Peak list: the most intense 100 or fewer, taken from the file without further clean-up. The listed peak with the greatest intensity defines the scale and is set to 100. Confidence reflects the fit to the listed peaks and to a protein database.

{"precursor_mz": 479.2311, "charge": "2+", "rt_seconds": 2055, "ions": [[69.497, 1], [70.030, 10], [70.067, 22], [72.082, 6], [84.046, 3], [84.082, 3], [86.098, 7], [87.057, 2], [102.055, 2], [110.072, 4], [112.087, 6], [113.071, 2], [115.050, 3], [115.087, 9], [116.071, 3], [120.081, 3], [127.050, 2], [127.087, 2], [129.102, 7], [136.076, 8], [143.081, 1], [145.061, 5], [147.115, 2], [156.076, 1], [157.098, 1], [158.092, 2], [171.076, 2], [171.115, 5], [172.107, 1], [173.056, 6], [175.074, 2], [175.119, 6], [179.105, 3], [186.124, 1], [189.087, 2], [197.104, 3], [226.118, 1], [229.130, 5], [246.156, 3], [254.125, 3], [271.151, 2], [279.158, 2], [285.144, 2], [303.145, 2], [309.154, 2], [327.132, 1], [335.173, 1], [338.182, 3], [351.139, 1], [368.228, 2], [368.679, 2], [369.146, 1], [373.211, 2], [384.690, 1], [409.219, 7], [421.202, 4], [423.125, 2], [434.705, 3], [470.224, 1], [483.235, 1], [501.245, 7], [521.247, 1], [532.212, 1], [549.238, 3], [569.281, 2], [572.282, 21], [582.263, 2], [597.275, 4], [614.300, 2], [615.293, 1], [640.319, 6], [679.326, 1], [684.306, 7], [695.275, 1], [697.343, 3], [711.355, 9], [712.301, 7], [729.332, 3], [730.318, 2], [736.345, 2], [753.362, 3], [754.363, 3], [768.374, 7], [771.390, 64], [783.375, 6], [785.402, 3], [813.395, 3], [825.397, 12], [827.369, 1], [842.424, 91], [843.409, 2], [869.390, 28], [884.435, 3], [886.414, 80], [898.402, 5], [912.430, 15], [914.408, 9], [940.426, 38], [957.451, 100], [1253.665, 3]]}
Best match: DGGRYYRA
Confidence: almost certain, 99%
Lower-ranked matches: none found
Modifications: none
Theoretical neutral mass: 956.4464 Da
Precursor error: +1.3 ppm
Share of listed intensity explained: 41%
Bonds covered: 6 of 7
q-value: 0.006
Source protein: Collagen alpha-1(I) chain (COL1A1, P02452)
Position in protein: 1211-1218
Species: Homo sapiens
Precursor neutral mass: 956.448 Da
Peak assignments:
R-NH3 immonium	112.087
Y immonium	136.076
a2	145.061
b2	173.056
y2-NH3	229.130
y2	246.156
internal-GGR	271.151
y6-NH3²⁺	384.690
y3	409.219
b7²⁺	434.705
precursor-H2O²⁺	470.224
internal-RYY	483.235
a5	521.247
b5-NH3	532.212
b5	549.238
y4	572.282
a6	684.306
b6-NH3	695.275
y5-NH3	711.355
b6	712.301
y6-NH3	768.374
y6	785.402
y7-NH3	825.397
y7	842.424
precursor	957.451

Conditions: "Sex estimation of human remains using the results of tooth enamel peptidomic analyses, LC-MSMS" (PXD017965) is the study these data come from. Organism of origin: Homo sapiens. Conditions of this sample: material: tooth enamel (archaeological remains). No digest: the peptides were measured without adding a protease. Acquisition was done on Q Exactive.